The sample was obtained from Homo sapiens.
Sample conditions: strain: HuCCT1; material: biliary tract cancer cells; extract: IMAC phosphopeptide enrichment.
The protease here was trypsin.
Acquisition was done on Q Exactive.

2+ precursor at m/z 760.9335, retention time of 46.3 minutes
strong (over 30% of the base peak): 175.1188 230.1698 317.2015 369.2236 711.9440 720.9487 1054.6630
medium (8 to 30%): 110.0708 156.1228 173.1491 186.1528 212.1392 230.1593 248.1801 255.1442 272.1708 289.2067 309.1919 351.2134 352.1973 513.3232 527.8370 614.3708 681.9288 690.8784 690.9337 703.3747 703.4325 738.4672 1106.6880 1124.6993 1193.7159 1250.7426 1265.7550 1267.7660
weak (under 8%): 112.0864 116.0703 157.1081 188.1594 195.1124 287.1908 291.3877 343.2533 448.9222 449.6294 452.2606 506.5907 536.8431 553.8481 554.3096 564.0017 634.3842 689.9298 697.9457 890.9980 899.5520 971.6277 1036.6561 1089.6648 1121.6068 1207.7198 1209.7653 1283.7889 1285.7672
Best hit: (+229.16)-SPVTK(+229.16)T(+79.97)PPR
How sure: almost certain
PTMs: a TMT 6/10/11-plex tag on the N-terminus, a TMT 6/10/11-plex tag on K5 and phosphorylation on T6
Molecular formula: C59[13C]8H116N15[15N]2O20P
Backbone bonds with an ion: 8 of 8
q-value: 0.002
Source protein: Eukaryotic translation initiation factor 4E-binding protein 1 (EIF4EBP1, Q13541)
Location: 65-73
Specificity: one end was not made by the enzyme
Order not fixed by the main ion series: none
Ions assigned: {"369.2236": "y3", "711.9440": "precursor-H3PO4 2+", "230.1698": "cleaved tag", "175.1188": "y1", "1054.6630": "b6-H3PO4", "317.2015": "b1", "1106.6880": "y8-H3PO4", "289.2067": "a1", "352.1973": "y3-NH3", "527.8370": "b6-H3PO4 2+", "513.3232": "b3", "351.2134": "y3-H2O", "614.3708": "b4", "272.1708": "y2", "255.1442": "y2-NH3", "157.1081": "y1-H2O", "971.6277": "b5", "112.0864": "imm(R-NH3)", "195.1124": "PP internal", "452.2606": "y4-H3PO4", "553.8481": "y8-H3PO4 2+", "554.3096": "y7 2+"}